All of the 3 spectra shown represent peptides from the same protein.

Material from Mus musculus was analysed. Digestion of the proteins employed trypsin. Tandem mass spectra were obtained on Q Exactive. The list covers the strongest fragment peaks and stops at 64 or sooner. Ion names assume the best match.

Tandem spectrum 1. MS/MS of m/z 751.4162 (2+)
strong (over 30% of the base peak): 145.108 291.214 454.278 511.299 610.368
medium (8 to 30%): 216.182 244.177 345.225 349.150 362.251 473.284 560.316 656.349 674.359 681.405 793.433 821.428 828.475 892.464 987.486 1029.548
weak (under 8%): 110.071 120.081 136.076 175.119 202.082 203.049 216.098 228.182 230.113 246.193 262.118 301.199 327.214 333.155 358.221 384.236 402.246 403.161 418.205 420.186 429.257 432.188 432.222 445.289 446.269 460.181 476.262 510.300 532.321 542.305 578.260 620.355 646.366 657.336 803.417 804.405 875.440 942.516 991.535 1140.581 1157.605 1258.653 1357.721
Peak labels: 291.214 = y1 | 454.278 = y2 | 511.299 = y3 | 610.368 = y4 | 681.405 = y5 | 828.475 = y6 | 942.516 = y7 | 1029.548 = y8 | 1157.605 = y9 | 1258.653 = y10 | 244.177 = b1 | 345.225 = b2 | 473.284 = b3 | 560.316 = b4 | 674.359 = b5 | 821.428 = b6 | 892.464 = b7 | 991.535 = b8 | 1140.581 = y9-NH3 | 327.214 = b2-H2O | 542.305 = b4-H2O | 656.349 = b5-H2O | 657.336 = b5-NH3 | 803.417 = b6-H2O | 804.405 = b6-NH3 | 875.440 = b7-NH3 | 216.182 = a1 | 445.289 = a3 | 532.321 = a4 | 646.366 = a5 | 793.433 = a6 | 202.082 = int. SN | 216.098 = int. QS | 230.113 = int. TQ | 262.118 = int. NF | 333.155 = int. NFA | 349.150 = int. SNF | 420.186 = int. SNFA | 432.222 = int. NFAV | 120.081 = Imm-F | 136.076 = Imm-Y | 145.108 = cleaved tag
Proposed sequence: (itraq4)-VTQSNFAVGYK(itraq4) [near certain]

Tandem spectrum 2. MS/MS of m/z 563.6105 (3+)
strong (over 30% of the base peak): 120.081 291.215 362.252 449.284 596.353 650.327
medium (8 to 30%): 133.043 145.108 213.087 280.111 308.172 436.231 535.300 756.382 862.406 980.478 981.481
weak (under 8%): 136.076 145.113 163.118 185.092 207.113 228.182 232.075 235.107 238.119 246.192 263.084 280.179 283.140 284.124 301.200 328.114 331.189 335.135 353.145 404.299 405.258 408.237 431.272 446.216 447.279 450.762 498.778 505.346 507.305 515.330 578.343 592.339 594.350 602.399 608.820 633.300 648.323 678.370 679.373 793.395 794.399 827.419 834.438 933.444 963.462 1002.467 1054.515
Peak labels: 291.215 = y1 | 362.252 = y2 | 449.284 = y3 | 596.353 = y4 | 756.382 = y5 | 827.419 = y6 | 308.172 = b1 | 436.231 = b2 | 535.300 = b3 | 650.327 = b4 | 862.406 = b6 | 933.444 = b7 | 431.272 = y3-H2O | 578.343 = y4-H2O | 633.300 = b4-NH3 | 280.179 = a1 | 408.237 = a2 | 507.305 = a3 | 185.092 = int. DP-CO | 207.113 = int. FS-CO | 213.087 = int. DP | 232.075 = int. AC(cam) | 235.107 = int. FS | 284.124 = int. PDA | 328.114 = int. DPD | 120.081 = Imm-F | 133.043 = Imm-C(cam) | 136.076 = Imm-Y | 145.108 = cleaved tag
Proposed sequence: (itraq4)-YQVDPDAC(cam)FSAK(itraq4) [near certain]

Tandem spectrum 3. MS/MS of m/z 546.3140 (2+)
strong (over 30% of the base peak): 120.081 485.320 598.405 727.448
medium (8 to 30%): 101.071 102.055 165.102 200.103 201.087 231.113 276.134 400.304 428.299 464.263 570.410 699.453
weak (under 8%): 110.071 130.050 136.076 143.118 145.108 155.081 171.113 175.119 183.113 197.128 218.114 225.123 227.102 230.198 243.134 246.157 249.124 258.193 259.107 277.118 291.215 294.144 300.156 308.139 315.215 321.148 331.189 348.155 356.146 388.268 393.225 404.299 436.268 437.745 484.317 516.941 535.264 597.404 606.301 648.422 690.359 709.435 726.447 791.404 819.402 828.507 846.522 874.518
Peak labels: 218.114 = y2 | 258.193 = b1 | 315.215 = b2 | 428.299 = b3 | 485.320 = b4 | 598.405 = b5 | 727.448 = b6 | 874.518 = b7 | 200.103 = y2-H2O | 201.087 = y2-NH3 | 348.155 = y3-NH3 | 709.435 = b6-H2O | 230.198 = a1 | 400.304 = a3 | 570.410 = a5 | 699.453 = a6 | 846.522 = a7 | 143.118 = int. GL-CO | 171.113 = int. GL | 225.123 = int. LE-H2O | 243.134 = int. LE | 249.124 = int. EF-CO | 259.107 = int. EF-H2O | 276.134 = int. FQ | 277.118 = int. EF | 300.156 = int. GLE | 101.071 = Imm-Q | 102.055 = Imm-E | 120.081 = Imm-F | 145.108 = cleaved tag
Proposed sequence: (itraq4)-LGLGLEFQA [near certain]

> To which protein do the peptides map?
Non-selective voltage-gated ion channel VDAC1 (Vdac1, Q60932).

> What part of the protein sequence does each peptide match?
VTQSNFAVGYK (177-187), YQVDPDACFSAK (238-249), LGLGLEFQA (288-296).

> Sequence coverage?
11% coverage, from 32 of 296 residues.